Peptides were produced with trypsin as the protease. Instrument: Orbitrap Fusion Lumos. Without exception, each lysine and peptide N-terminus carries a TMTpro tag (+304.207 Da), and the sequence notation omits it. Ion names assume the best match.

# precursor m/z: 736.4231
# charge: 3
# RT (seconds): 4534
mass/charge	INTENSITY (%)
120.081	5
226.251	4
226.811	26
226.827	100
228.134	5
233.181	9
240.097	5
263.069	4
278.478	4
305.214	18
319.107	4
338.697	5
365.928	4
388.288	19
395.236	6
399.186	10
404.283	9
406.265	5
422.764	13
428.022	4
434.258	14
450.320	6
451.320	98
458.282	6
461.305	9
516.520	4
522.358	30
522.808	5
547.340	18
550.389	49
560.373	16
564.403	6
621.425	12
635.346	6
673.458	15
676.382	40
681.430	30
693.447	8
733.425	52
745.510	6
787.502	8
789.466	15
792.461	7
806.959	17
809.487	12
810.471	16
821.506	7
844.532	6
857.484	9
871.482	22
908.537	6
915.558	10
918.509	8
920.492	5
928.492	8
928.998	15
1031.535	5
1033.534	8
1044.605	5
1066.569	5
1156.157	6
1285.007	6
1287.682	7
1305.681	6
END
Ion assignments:
| m/z | ion |
|---|---|
| 305.214 | whole tag |
| 404.283 | b1 |
| 451.320 | y1 |
| 461.305 | b2 |
| 522.358 | y2 |
| 560.373 | b3 |
| 621.425 | y3 |
| 673.458 | b4 |
| 787.502 | b5 |
| 821.506 | y5 |
| 915.558 | b7 |
| 1044.605 | b8 |
| 1287.682 | b10 |
Peptide call: VGVINGAEQDVAEVAK 0.99
Modifications: only the fixed ones; Precursor error: +0.9 ppm; Precursor neutral mass: 2206.247 Da; Order not shown by the fragments: G6-A7, Q9-D10, A12-E13